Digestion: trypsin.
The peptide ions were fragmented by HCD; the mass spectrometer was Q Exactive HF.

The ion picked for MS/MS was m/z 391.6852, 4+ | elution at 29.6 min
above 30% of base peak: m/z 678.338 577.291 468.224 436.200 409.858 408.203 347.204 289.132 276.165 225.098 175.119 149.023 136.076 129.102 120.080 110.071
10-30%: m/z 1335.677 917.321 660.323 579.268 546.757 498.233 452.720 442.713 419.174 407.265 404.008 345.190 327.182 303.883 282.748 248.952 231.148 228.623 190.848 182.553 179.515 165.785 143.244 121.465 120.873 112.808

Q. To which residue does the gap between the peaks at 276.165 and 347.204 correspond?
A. The gap amounts to 71.039; the matching residue is alanine (A) at residue mass 71.037.

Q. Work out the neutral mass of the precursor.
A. 1562.712 Da, found by subtracting 1.00728 from the m/z and multiplying the difference by 4.

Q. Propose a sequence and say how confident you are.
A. {"KC[Carbamidomethyl]FPESHTTEATR": "99%"}

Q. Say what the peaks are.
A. 110.071 -> imm. H | 120.080 -> imm. F | 175.119 -> y1 | 225.098 -> internal-SH | 276.165 -> y2 | 289.132 -> b2 | 347.204 -> y3 | 408.203 -> y7++ | 419.174 -> b3-NH3 | 436.200 -> b3 | 442.713 -> y8-H2O++ | 577.291 -> y5 | 660.323 -> y6-H2O | 678.338 -> y6

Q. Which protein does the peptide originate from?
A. Bleomycin hydrolase (Blmh, Q8R016, Mus musculus), residues 163 to 175.

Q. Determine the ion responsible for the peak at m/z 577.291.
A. m/z 577.291 represents y5, namely the last 5 residues (TEATR), charge 1+.

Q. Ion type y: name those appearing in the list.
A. y1, y2, y3, y5, y6 and y7.